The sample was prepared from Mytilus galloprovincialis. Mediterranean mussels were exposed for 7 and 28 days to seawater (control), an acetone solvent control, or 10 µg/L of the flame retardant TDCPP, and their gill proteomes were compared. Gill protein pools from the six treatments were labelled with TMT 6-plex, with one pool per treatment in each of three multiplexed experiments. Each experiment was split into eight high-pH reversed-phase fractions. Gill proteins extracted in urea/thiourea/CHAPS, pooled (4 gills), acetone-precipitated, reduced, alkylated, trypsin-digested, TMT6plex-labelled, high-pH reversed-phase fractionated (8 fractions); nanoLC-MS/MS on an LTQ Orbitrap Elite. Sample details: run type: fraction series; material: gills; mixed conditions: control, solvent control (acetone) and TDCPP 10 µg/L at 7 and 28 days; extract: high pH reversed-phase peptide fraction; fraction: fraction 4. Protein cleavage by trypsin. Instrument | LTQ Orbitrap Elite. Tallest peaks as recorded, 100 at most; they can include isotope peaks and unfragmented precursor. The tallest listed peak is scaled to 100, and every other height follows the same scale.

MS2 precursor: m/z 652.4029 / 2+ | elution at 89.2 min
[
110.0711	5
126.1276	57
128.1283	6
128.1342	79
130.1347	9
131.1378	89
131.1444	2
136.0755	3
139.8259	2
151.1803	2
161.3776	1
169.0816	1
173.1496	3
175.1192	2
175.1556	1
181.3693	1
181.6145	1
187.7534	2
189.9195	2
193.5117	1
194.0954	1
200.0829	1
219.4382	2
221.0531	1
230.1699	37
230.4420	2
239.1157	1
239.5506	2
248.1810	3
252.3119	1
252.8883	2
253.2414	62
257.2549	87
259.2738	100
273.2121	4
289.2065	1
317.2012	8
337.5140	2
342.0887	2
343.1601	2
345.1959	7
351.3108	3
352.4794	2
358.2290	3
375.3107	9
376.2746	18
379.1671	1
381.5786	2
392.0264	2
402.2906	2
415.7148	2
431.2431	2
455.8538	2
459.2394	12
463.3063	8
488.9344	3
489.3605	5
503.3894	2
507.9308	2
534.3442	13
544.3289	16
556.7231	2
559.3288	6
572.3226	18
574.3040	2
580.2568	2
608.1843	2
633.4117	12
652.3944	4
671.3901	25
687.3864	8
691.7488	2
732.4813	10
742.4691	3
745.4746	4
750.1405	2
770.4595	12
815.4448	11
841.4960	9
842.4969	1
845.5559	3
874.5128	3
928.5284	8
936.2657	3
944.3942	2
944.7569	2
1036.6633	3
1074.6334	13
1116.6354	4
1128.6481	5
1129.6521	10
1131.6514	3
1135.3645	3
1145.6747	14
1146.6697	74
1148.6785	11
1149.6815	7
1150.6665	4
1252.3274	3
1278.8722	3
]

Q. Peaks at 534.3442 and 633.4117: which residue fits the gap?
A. The step is 99.0675; valine (V) has residue mass 99.0684 and matches it.

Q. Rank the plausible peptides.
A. [+229.1629]-DNIVVASK[+229.1629] [99%]

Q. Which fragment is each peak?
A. 131.1378: reporter ion, 128.1342: reporter ion, 126.1276: reporter ion, 230.1699: intact tag, 671.3901: b4, 376.2746: y1, 572.3226: b3, 544.3289: a3, 534.3442: y3, 459.2394: b2, 633.4117: y4, 770.4595: b5, 732.4813: y5, 130.1347: reporter ion, 841.4960: b6, 928.5284: b7, 463.3063: y2, 317.2012: a1, 345.1959: b1, 128.1283: reporter ion, 845.5559: y6, 358.2290: y5-NH3(2+), 742.4691: a5, 431.2431: a2, 131.1444: reporter ion, 842.4969: b6 M+1

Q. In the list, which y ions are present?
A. y1, y2, y3, y4, y5 and y6.